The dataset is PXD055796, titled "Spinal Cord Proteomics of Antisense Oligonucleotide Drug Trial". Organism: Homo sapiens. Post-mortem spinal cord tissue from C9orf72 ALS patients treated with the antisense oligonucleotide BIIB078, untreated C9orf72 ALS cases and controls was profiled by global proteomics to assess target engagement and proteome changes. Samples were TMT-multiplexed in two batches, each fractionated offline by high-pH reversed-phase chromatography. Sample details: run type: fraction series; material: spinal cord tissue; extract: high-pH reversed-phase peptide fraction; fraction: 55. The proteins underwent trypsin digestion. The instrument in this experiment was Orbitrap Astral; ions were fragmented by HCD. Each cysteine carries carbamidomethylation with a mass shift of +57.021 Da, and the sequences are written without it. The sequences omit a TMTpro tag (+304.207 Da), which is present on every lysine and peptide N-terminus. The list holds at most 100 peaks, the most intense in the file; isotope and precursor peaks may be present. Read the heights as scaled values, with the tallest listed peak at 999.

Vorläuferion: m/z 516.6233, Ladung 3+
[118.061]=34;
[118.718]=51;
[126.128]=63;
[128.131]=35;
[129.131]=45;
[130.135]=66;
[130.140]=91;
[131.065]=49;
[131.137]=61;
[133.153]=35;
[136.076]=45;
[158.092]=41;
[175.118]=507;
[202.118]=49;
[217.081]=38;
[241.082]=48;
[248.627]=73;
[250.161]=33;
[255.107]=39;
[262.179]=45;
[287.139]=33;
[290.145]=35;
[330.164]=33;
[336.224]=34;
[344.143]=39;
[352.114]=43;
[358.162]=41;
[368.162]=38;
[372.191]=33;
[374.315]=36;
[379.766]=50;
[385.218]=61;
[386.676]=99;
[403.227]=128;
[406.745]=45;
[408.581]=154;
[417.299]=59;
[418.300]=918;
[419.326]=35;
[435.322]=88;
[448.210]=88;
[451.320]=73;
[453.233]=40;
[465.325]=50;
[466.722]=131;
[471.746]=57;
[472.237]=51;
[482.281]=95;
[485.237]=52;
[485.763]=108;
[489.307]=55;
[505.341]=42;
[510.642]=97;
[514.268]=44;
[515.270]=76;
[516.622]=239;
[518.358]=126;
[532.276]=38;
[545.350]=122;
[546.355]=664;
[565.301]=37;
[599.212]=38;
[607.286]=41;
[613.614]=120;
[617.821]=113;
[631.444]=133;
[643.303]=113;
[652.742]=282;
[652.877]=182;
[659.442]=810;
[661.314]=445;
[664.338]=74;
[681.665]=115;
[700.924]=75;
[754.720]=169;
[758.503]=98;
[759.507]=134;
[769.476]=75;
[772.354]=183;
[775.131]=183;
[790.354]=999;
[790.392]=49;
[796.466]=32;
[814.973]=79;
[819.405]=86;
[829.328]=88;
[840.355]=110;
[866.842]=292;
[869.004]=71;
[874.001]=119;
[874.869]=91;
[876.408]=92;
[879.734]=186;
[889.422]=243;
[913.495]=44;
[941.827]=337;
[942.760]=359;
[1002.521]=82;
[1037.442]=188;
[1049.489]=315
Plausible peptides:
1) IQLVEEELDR - very strong, 99%
Modified residues: only the fixed ones
Elemental formula: C61[13C]7H115N15[15N]2O23
Error: -3.0 ppm
Backbone bonds with an ion: 9 of 9
Observed mass: 1546.848 Da
Matched peaks:
reporter ion: 126.128
reporter ion: 128.131
reporter ion: 129.131
reporter ion: 130.135
reporter ion: 130.140
reporter ion: 131.137
reporter ion: 133.153
y1-NH3: 158.092
y1: 175.118
y3^2: 202.118
y2: 290.145
internal VEE: 358.162
y3-H2O: 385.218
y6-H2O^2: 386.676
y3: 403.227
b1: 418.300
precursor^3: 516.622
a2: 518.358
y4: 532.276
b2: 546.355
a3: 631.444
y5-H2O: 643.303
b3: 659.442
y5: 661.314
b4: 758.503
y6-H2O: 772.354
y6: 790.354
y7: 889.422